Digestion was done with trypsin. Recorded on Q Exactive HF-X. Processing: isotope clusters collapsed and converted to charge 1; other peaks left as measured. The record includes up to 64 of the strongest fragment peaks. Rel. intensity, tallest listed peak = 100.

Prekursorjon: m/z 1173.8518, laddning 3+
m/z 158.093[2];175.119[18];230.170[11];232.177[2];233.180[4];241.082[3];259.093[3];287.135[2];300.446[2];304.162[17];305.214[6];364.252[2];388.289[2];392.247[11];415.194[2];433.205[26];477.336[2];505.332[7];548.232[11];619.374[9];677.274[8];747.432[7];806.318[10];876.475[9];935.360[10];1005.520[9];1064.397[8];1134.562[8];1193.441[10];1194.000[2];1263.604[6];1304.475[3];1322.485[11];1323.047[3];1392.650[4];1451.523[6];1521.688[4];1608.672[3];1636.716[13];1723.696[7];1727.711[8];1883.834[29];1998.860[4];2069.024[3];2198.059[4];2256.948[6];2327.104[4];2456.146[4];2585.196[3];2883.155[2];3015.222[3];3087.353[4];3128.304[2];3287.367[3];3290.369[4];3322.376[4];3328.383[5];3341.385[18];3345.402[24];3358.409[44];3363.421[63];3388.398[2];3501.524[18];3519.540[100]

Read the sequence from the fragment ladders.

Precursor m/z 1173.8518, charge 3+, neutral mass 3518.534 Da.

y-ion series, C-terminus onward, starting at 19.018 (water plus a proton):
y1 175.119: +156.101 = R
y2 304.162: +129.043 = E
y3 433.205: +129.043 = E
y4 548.232: +115.027 = D
y5 677.274: +129.042 = E
y6 806.318: +129.044 = E
y7 935.360: +129.042 = E
y8 1064.397: +129.037 = E
y9 1193.441: +129.044 = E
y10 1322.485: +129.044 = E
y11 1451.523: +129.038 = E
y12 1883.834: +432.311 = K(+304.21)
y13 1998.860: +115.026 = D
y15 2256.948: +258.088 = tentatively E + E
y 3015.222: +758.274 = an unread stretch
y 3128.304: +113.082 = L/I
The gap from the last y ion to the whole peptide (MH+) is 391.24, which corresponds to S with the terminal +304.21

Here is the b series, read from the N-terminus and starting from a proton (1.007):
b1 392.247: +391.240 = S with the terminal +304.21
b2 505.332: +113.085 = L/I
b3 619.374: +114.042 = N
b4 747.432: +128.058 = Q
b5 876.475: +129.043 = E
b6 1005.520: +129.045 = E
b7 1134.562: +129.042 = E
b8 1263.604: +129.042 = E
b9 1392.650: +129.046 = E
b10 1521.688: +129.038 = E
b11 1636.716: +115.028 = D
b12 2069.024: +432.308 = K(+304.21)
b13 2198.059: +129.035 = E
b14 2327.104: +129.045 = E
b15 2456.146: +129.042 = E
b16 2585.196: +129.050 = E
b 3087.353: +502.157 = an unread stretch
Delta (MH+ - H2O - last b): 414.18 = an unread stretch

The matched sequence, (tmtpro)-SLNQEEEEEEDK(tmtpro)EEEEEEEDEER, has a theoretical mass of 3518.531 Da. The masses do not tell L from I, so that choice is not read from the ladders.

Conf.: 0.99
Peak identities:
3519.540  precursor
1883.834  y(12)
433.205  y(3)
175.119  y(1)
304.162  y(2)
1636.716  b(11)
1322.485  y(10)
392.247  b(1)
548.232  y(4)
806.318  y(6)
1193.441  y(9)
935.360  y(7)
1005.520  b(6)
619.374  b(3)
876.475  b(5)
677.274  y(5)
1064.397  y(8)
1134.562  b(7)
747.432  b(4)
505.332  b(2)
1451.523  y(11)
1263.604  b(8)
2256.948  y(15)
305.214  tag ion
3328.383  b(22)-NH3
1392.650  b(9)
2198.059  b(13)
2456.146  b(15)
1998.860  y(13)
3087.353  b(20)
1521.688  b(10)
2327.104  b(14)
2069.024  b(12)
1304.475  y(10)-H2O
259.093  internal EE
241.082  internal EE-H2O
3015.222  y(21)
2585.196  b(16)
2883.155  y(20)-H2O
158.093  y(1)-NH3
477.336  a(2)
415.194  y(3)-H2O
3128.304  y(22)
364.252  a(1)
287.135  y(2)-NH3